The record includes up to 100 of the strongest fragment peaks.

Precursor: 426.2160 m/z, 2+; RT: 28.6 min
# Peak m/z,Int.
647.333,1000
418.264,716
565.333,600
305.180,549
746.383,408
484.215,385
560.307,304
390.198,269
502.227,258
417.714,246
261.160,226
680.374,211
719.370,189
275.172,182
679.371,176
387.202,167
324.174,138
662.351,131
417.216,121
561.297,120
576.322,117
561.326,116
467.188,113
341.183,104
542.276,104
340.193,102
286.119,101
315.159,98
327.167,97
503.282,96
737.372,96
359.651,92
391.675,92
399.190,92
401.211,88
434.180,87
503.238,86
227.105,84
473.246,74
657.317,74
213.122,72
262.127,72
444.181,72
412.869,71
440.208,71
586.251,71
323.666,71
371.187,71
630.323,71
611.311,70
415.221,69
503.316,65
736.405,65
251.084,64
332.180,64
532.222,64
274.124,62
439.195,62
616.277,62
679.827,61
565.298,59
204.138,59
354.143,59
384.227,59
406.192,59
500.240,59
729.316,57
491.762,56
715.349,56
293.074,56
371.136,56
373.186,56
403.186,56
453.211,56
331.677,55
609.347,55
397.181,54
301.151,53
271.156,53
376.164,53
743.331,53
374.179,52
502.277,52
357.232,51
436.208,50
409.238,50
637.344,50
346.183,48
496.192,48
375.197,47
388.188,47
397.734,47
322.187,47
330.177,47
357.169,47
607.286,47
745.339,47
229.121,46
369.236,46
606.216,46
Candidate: DGNFITGK, probability 99%
Calculated mass: 850.4185 Da; Cleavages seen: 6 of 7; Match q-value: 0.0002
Peak identities: 204.138 -> y2+ | 305.180 -> y3+ | 418.264 -> y4+ | 565.333 -> y5+ | 679.371 -> y6+ | 340.193 -> y6++ | 736.405 -> y7+ | 662.351 -> y6-NH3+ | 331.677 -> y6-NH3++ | 719.370 -> y7-NH3+ | 417.216 -> prec-H2O++

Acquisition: The specimen is from Phocaeicola dorei CL02T00C15. The study asks how Bacteroides species change Clostridioides difficile toxin expression in mixed biofilms. Proteomics compares Phocaeicola (Bacteroides) dorei biofilms grown alone with biofilms co-cultured with C. difficile, three biological replicates each. Conditions of this sample: strain: CL02T00C15; medium: SAB+ broth. The proteins underwent trypsin digestion. Source instrument: timsTOF Pro.